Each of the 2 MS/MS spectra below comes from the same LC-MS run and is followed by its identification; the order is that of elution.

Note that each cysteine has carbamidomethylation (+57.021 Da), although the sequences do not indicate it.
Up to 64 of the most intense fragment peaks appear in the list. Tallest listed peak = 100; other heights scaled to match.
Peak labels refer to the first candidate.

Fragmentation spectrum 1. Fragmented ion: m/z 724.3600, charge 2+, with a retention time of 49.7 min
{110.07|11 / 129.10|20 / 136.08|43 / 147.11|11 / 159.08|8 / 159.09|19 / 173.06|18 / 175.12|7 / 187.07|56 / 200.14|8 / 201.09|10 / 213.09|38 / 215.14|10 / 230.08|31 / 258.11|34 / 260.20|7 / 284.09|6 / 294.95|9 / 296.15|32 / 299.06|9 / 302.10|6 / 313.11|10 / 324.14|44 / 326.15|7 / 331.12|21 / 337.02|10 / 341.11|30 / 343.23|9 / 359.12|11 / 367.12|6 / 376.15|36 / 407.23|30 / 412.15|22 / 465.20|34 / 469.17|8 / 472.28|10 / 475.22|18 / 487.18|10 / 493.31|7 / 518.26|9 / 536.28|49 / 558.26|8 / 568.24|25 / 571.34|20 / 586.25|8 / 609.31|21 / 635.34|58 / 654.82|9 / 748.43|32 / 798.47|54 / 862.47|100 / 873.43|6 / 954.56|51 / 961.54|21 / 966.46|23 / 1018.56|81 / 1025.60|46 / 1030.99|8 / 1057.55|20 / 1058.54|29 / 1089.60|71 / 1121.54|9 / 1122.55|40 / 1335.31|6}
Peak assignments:
147.11: y1
260.20: y2
407.23: y3
536.28: y4
635.34: y5
748.43: y6
862.47: y7
961.54: y8
1018.56: y9
1089.60: y10
173.06: b2
230.08: b3
359.12: b4
487.18: b6
586.25: b7
129.10: y1-H2O
343.23: y3-CH4SO
472.28: y4-CH4SO
518.26: y4-H2O
571.34: y5-CH4SO
798.47: y7-CH4SO
954.56: y9-CH4SO
1025.60: y10-CH4SO
341.11: b4-H2O
412.15: b5-H2O
469.17: b6-H2O
568.24: b7-H2O
331.12: a4
558.26: a7
159.08: internal GE-CO
187.07: internal GE
201.09: internal EA
258.11: internal GEA
284.09: internal DGE-H2O
302.10: internal DGE
376.15: internal VEM[+15.9949]
Sequence: GDGEAGVNIVEM[+15.9949]LK, probability 99%
PTMs: oxidation on M12; Elemental formula: C60H102N16O23S; Matched intensity: 68%; Bond coverage: 12 of 13; Order not fixed by the main ion series: G1-D2

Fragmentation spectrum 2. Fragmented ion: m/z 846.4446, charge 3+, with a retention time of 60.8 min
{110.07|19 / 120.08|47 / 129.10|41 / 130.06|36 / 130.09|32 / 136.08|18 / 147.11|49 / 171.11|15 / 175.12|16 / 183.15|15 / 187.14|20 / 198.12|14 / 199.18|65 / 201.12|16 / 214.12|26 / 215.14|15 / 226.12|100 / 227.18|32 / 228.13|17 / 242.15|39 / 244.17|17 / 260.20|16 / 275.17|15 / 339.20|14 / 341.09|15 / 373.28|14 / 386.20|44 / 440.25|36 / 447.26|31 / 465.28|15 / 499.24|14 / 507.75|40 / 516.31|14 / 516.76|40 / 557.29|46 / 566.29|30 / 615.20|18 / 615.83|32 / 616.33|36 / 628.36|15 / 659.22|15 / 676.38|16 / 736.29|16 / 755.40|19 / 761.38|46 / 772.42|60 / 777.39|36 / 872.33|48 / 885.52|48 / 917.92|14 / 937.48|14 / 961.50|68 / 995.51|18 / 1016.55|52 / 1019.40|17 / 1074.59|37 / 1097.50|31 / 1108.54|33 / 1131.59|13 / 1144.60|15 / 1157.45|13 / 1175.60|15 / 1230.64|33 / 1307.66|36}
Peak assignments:
147.11: y1
275.17: y2
516.31: y4
772.42: y6
885.52: y7
1016.55: y8
1144.60: y9
1307.66: y10
226.12: b2
339.20: b3
440.25: b4
516.76: b9++
1131.59: b10
566.29: b10++
1230.64: b11
615.83: b11++
761.38: b13++
129.10: y1-H2O
130.09: y1-NH3
386.20: y3-NH3
755.40: y6-NH3
507.75: b9-H2O++
557.29: b10-H2O++
198.12: a2
187.14: internal LT-CO
201.12: internal TV
215.14: internal LT
242.15: internal QL
110.07: imm. H
136.08: imm. Y
616.33: b11++ M+1
Sequence: PQLTPEHQTVVYQMIQQIQQK, probability 99%
PTMs: none; Elemental formula: C112H181N31O34S; Matched intensity: 56%; Bond coverage: 13 of 20; Order not fixed by the main ion series: P1-Q2, P5-T9, I18-Q19

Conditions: Source organism: Homo sapiens. Peptide fragmentation: HCD.